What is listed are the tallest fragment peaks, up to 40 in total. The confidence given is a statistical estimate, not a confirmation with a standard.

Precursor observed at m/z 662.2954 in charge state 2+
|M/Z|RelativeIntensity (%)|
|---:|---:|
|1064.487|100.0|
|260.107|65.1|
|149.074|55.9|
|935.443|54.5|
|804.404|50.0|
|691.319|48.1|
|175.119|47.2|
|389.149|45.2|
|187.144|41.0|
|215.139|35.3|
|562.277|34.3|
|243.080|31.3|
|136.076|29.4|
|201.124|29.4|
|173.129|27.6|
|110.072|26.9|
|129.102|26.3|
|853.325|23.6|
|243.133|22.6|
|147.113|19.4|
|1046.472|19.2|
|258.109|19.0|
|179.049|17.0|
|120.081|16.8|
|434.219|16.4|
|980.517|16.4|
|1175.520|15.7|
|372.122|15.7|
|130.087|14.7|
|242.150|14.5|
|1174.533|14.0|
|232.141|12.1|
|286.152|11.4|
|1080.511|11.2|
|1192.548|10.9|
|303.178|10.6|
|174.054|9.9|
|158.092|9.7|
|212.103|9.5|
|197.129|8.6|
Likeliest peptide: MQEMLEQMQR
Chance of being right: 0.99
Chemical formula: C52H90N16O18S3
Calculated monoisotopic mass: 1322.5781 Da
Cleavages seen: 9 of 9
Residues the ladder does not order: none
Annotated peaks: 1064.487 = y(8) | 260.107 = b(2) | 935.443 = y(7) | 804.404 = y(6) | 691.319 = y(5) | 175.119 = y(1) | 389.149 = b(3) | 215.139 = int. LE-CO | 562.277 = y(4) | 243.080 = b(2)-NH3 | 243.133 = int. LE | 1046.472 = y(8)-H2O | 258.109 = int. QE | 434.219 = y(3) | 1175.520 = y(9)-NH3 | 372.122 = b(3)-NH3 | 1174.533 = y(9)-H2O | 286.152 = y(2)-NH3 | 1192.548 = y(9) | 303.178 = y(2) | 158.092 = y(1)-NH3

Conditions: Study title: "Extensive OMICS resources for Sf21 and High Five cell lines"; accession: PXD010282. Species in the dataset: Spodoptera frugiperda and Trichoplusia ni. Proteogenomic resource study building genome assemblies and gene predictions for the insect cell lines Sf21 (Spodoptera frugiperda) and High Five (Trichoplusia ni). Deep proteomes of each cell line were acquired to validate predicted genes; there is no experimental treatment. Sample conditions: strain: Sf21; material: cells; extract: tryptic peptides, high pH reversed-phase prefractionated; method: MaxQuant Andromeda peak list, HCD FTMS. Proteins were proteolysed with trypsin. Where isotope peaks gave a fragment's charge, it was converted to its singly charged m/z.